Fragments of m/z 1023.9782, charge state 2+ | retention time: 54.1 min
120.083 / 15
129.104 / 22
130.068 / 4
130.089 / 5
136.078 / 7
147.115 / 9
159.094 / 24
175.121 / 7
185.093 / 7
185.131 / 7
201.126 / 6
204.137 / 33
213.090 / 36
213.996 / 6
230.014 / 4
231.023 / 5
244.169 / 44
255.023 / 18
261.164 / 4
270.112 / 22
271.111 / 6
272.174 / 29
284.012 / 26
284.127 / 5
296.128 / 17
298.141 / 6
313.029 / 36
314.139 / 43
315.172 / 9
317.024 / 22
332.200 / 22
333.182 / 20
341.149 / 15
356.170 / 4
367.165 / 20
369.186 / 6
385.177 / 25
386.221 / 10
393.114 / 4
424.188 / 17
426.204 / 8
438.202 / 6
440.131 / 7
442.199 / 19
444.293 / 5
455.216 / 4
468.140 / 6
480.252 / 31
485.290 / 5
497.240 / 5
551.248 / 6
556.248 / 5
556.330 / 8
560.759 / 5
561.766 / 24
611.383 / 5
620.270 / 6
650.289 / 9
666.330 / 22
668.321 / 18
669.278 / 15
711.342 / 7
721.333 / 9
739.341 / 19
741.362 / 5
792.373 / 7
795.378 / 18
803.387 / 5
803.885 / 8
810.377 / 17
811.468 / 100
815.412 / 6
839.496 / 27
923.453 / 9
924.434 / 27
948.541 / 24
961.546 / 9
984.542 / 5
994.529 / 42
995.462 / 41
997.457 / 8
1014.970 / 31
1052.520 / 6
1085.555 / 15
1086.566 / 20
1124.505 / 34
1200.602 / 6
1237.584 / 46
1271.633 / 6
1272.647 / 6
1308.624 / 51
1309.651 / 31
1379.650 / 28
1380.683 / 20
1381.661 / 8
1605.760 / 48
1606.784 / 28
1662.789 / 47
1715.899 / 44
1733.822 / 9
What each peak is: {"y1": 147.115, "y2": 204.137, "y3": 333.182, "y4": 480.252, "y5": 666.330, "y6": 795.378, "y8": 995.462, "y9": 1124.505, "y10": 1237.584, "y11": 1308.624, "y14": 1605.760, "y14++": 803.387, "y15": 1662.789, "y16": 1733.822, "b2": 213.090, "b3": 314.139, "b4": 385.177, "b5": 442.199, "b8": 739.341, "b9": 810.377, "b10": 923.453, "y1-H2O": 129.104, "y1-NH3": 130.089, "y3-H2O": 315.172, "b3-H2O": 296.128, "b4-H2O": 367.165, "b5-H2O": 424.188, "b7-H2O": 650.289, "a2": 185.093, "a8": 711.342, "prec-H2O++": 1014.970, "internal AL": 185.131, "internal GPE": 284.127, "internal PEA": 298.141, "imm(F)": 120.083, "imm(W)": 159.094, "y14++ isotope": 803.885}
Best candidate: PDTAGPEAALEAEEWFEGK
Confidence in the match: almost certain
Modified residues: none
Chemical formula: C91H131N21O33
Precursor mass error: +9.8 ppm
Matched intensity: 46%
From protein: Coronin-1C (CORO1C, Q9ULV4)
Protein's organism: Homo sapiens
Measured neutral mass: 2045.942 Da
Stretches of unproven order: P1-D2, P6-A8, A12-E13

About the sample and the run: This one is from Homo sapiens. Ions fragmented via HCD.